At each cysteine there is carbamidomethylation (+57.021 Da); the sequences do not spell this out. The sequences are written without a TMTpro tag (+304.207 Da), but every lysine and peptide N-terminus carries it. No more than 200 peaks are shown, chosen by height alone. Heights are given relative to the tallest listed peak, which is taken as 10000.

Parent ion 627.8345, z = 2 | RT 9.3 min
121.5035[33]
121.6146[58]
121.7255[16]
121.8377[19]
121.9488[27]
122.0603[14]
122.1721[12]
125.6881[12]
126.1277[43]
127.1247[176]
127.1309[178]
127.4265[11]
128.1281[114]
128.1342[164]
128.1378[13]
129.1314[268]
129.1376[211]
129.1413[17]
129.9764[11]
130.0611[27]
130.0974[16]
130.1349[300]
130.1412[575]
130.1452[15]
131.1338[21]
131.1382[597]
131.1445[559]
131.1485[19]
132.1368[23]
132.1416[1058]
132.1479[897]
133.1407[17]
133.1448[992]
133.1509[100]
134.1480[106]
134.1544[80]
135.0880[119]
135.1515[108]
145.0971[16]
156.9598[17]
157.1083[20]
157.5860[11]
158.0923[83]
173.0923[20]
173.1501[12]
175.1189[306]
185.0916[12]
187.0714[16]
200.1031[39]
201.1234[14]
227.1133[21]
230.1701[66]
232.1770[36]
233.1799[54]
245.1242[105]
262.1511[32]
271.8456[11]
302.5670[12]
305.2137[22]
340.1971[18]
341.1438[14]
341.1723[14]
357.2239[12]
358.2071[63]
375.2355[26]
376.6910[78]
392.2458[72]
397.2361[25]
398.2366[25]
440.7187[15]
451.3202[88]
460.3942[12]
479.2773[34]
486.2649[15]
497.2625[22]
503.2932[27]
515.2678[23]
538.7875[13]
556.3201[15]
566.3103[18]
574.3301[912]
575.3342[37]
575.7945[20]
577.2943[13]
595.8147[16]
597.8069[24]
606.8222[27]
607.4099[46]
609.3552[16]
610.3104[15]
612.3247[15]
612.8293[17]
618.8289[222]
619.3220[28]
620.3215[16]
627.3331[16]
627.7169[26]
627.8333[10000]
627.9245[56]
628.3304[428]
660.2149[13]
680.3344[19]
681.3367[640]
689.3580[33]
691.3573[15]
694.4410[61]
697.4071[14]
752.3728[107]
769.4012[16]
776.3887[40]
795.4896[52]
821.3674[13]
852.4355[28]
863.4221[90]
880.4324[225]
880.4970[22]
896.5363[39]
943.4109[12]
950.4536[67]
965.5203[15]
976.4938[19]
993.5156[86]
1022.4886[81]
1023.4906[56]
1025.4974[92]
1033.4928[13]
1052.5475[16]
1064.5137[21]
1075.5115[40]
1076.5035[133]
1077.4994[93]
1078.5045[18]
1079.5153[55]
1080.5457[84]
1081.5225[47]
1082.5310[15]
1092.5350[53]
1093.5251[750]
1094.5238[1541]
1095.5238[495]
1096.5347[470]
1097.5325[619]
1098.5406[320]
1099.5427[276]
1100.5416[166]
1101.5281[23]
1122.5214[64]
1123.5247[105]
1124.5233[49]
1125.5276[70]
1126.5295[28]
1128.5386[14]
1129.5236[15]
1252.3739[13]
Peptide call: SSSDAQLSR
Confidence in the match: 0.99
Modified residues: only the fixed ones | Monoisotopic mass: 1253.6536 Da | Bonds covered: 8 of 8 | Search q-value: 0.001 | Protein match: TBC1 domain family, member 22B (Tbc1d22b, Q80VE5) | Organism: Mus musculus | Precursor neutral mass: 1253.654 Da | Order not shown by the fragments: none
Fragment ions:
627.8333	precursor^2+
132.1416	reporter
133.1448	reporter
574.3301	y(5)
132.1479	reporter
681.3367	b(4)
131.1382	reporter
130.1412	reporter
131.1445	reporter
628.3304	precursor^2+ isotope
175.1189	y(1)
130.1349	reporter
129.1314	reporter
880.4324	b(6)
618.8289	precursor-18^2+
129.1376	reporter
127.1309	reporter
127.1247	reporter
128.1342	reporter
128.1281	reporter
135.1515	reporter
752.3728	b(5)
134.1480	reporter
245.1242	y(2)-17
133.1509	reporter
863.4221	y(8)
993.5156	b(7)
1080.5457	b(8)
158.0923	y(1)-17
134.1544	reporter
392.2458	b(1)
358.2071	y(3)-17
126.1277	reporter
776.3887	y(7)
575.3342	y(5) isotope
479.2773	b(2)
689.3580	y(6)
262.1511	y(2)
619.3220	precursor-17^2+
852.4355	a(6)
503.2932	y(4)
375.2355	y(3)
132.1368	reporter
305.2137	tag ion
131.1338	reporter
157.1083	y(1)-18
131.1485	reporter
976.4938	b(7)-17
566.3103	b(3)
133.1407	reporter
129.1413	reporter
1052.5475	a(8)
965.5203	a(7)
556.3201	y(5)-18
130.1452	reporter
486.2649	y(4)-17
128.1378	reporter
357.2239	y(3)-18

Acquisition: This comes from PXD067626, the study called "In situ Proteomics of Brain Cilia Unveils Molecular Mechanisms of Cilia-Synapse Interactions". Organism(s): Mus musculus. The sample: extract: streptavidin-enriched biotinylated proteins; fraction: fraction 1. Enzymatic digestion was performed using trypsin. Precursor fragmentation: HCD.